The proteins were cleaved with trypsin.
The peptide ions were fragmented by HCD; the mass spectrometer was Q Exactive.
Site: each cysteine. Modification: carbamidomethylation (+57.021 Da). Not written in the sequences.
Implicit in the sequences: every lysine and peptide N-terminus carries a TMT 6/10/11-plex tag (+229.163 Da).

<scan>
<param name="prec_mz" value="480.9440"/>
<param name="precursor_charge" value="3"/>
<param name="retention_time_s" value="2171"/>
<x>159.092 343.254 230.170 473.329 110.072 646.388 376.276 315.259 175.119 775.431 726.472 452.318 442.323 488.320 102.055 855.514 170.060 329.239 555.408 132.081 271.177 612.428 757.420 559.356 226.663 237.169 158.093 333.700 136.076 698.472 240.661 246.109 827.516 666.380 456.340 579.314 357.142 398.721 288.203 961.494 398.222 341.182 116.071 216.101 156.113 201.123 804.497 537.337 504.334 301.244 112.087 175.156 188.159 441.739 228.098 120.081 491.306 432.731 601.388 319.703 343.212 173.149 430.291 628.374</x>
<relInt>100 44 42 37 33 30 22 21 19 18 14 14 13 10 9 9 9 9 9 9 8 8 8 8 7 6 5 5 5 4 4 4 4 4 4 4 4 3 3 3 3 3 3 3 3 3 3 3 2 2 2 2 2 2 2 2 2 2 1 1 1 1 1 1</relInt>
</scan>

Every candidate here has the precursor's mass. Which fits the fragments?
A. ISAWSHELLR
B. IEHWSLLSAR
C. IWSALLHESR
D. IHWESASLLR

(D)

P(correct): 99%
Identified fragments:
159.092,imm(W)
343.254,b1
230.170,whole tag
110.072,imm(H)
646.388,y6
315.259,a1
175.119,y1
775.431,y7
452.318,a2
488.320,y4
102.055,imm(E)
271.177,y2-NH3
757.420,y7-H2O
559.356,y5
158.093,y1-NH3
333.700,b3^2
240.661,b2^2
246.109,int. SAS
288.203,y2
398.222,b4^2
201.123,int. SL
112.087,imm(R-NH3)
441.739,b5^2
228.098,int. SAS-H2O
432.731,b5-H2O^2
628.374,y6-H2O